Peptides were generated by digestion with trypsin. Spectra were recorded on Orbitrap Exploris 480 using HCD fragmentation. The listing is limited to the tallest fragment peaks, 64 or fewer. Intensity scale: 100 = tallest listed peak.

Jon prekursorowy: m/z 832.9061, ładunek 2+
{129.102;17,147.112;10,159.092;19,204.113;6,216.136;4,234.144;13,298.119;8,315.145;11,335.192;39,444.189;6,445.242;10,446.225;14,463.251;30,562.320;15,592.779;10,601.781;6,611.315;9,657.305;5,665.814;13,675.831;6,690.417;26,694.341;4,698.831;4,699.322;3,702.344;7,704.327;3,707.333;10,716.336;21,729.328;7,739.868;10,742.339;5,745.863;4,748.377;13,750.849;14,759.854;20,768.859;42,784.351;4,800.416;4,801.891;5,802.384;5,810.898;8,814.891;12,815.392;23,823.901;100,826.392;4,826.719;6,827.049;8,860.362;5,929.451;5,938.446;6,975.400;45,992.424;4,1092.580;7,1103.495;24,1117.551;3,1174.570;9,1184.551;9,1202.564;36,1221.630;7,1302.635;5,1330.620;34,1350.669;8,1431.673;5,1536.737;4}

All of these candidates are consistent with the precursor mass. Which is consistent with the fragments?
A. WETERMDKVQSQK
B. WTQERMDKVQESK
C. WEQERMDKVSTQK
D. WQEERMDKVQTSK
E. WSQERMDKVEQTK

Result: D, WQEERMDKVQTSK.

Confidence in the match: very high
Labelled peaks: 129.102: y1-H2O+, 147.112: y1+, 159.092: imm. W, 216.136: y2-H2O+, 234.144: y2+, 298.119: b2-NH3+, 315.145: b2+, 335.192: y3+, 444.189: b3+, 445.242: y4-H2O+, 446.225: y4-NH3+, 463.251: y4+, 562.320: y5+, 592.779: b9-H2O++, 601.781: b9++, 611.315: y10++, 657.305: b10-NH3++, 665.814: b10++, 675.831: y11++, 690.417: y6+, 707.333: b11-H2O++, 716.336: b11++, 729.328: b5+, 739.868: y12++, 750.849: b12-H2O++, 759.854: b12++, 823.901: prec-H2O++, 860.362: b6+, 975.400: b7+, 1092.580: y9+, 1103.495: b8+, 1174.570: a9+, 1184.551: b9-H2O+, 1202.564: b9+, 1221.630: y10+, 1330.620: b10+, 1350.669: y11+, 1431.673: b11+